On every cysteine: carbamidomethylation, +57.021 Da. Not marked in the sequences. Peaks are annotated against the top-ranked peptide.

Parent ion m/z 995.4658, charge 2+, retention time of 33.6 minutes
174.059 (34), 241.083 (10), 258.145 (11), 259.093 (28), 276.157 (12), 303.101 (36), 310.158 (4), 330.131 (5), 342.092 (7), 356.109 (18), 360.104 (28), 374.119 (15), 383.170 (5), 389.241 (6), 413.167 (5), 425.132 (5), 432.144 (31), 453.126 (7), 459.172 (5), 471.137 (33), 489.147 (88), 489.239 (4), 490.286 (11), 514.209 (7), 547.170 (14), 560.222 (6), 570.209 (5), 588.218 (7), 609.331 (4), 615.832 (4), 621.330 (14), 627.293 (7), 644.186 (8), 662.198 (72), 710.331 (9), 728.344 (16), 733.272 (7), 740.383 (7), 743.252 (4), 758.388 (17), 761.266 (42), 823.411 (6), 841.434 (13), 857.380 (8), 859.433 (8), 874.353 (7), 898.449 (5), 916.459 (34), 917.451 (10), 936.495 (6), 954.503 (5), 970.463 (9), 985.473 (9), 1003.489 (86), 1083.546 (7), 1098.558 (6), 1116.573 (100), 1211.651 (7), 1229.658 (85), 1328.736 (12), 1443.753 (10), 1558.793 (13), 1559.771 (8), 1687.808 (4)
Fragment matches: 174.059 (b1) | 241.083 (int. EE-H2O) | 258.145 (y2-H2O) | 259.093 (int. EE) | 276.157 (y2) | 303.101 (b2) | 330.131 (int. DDV) | 342.092 (int. EDD-H2O) | 356.109 (int. EED-H2O) | 360.104 (int. EDD) | 374.119 (int. EED) | 383.170 (int. SGTH) | 389.241 (y3) | 432.144 (b3) | 459.172 (int. EDDV) | 489.147 (int. EEDD) | 490.286 (y4) | 547.170 (b4) | 621.330 (y5) | 644.186 (b5-H2O) | 662.198 (b5) | 733.272 (a6) | 740.383 (y6-H2O) | 743.252 (b6-H2O) | 758.388 (y6) | 761.266 (b6) | 859.433 (y7) | 874.353 (b7) | 898.449 (y8-H2O) | 916.459 (y8) | 985.473 (y9-H2O) | 1003.489 (y9) | 1098.558 (y10-H2O) | 1116.573 (y10) | 1211.651 (y11-H2O) | 1229.658 (y11) | 1328.736 (y12) | 1443.753 (y13) | 1558.793 (y14) | 1687.808 (y15)
ID: (ac)-MEEDDVIISGTHMTIEK (prob. 0.99)
Precursor mass error: +5.0 ppm

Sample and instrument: Recorded for this sample: organism: Plasmodium falciparum; strain: NF54; extract: streptavidin pull-down of biotinylated proteins; method: nanoLC-MS/MS Orbitrap Exploris 480 DDA positive mode. Enzyme used for proteolysis: trypsin. Peptides were fragmented with HCD.